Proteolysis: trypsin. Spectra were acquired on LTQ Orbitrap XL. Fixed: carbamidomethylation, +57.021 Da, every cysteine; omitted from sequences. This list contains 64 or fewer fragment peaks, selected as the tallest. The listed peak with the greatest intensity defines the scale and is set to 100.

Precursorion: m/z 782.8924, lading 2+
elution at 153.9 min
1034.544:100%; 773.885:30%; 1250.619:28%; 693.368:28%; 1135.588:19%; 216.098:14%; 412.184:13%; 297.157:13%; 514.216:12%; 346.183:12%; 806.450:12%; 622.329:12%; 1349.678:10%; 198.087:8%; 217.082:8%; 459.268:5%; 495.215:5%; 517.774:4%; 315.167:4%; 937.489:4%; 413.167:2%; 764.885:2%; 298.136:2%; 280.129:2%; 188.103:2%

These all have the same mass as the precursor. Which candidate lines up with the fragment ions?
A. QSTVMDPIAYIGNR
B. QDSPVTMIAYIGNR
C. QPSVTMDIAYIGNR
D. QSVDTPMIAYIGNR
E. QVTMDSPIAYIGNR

(D)

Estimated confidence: almost certain
Identified fragments:
- 188.103: a2
- 198.087: b2-H2O
- 216.098: b2
- 217.082: internal-DT
- 297.157: b3-H2O
- 298.136: b3-NH3
- 315.167: b3
- 346.183: y3
- 412.184: b4-H2O
- 413.167: b4-NH3
- 459.268: y4
- 514.216: b5-NH3
- 517.774: y9++
- 622.329: y5
- 693.368: y6
- 773.885: precursor-H2O++
- 806.450: y7
- 937.489: y8
- 1034.544: y9
- 1135.588: y10
- 1250.619: y11
- 1349.678: y12